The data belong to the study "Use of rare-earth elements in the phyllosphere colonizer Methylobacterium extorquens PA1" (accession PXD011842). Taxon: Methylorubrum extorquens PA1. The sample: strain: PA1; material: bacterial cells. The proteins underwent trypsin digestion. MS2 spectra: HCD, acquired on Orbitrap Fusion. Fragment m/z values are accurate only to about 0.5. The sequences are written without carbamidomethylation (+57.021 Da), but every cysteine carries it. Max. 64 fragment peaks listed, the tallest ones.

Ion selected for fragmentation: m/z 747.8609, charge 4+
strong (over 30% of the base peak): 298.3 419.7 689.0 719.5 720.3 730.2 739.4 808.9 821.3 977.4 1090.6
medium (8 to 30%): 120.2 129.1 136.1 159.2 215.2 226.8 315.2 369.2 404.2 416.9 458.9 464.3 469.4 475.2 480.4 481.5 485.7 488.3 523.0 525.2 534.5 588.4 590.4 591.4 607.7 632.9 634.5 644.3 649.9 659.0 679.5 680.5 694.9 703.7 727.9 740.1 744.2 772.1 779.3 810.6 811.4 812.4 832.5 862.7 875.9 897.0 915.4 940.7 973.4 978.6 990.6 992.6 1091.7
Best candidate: GLVEGKYDDLPEAAFYMVGTIEDAQEK
Assignment confidence: 90%
Mods: none
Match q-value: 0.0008
Organism: Methylorubrum extorquens
Residues the ladder does not order: G1-D8, P11-E12, F15-V18, G19-T20, Q25-K27
Explained peaks:
mz,ion
120.2,imm. F
129.1,y1-H2O+
136.1,imm. Y
404.2,y3+
416.9,y7++
475.2,y4+
590.4,y5+
659.0,b12++
719.5,y6+
720.3,y6+ 13C
730.2,b14++
832.5,y7+
862.7,b8+
915.4,y8-H2O+
977.4,b9+
978.6,b9+ 13C
990.6,y9+
1090.6,b10+
1091.7,b10+ 13C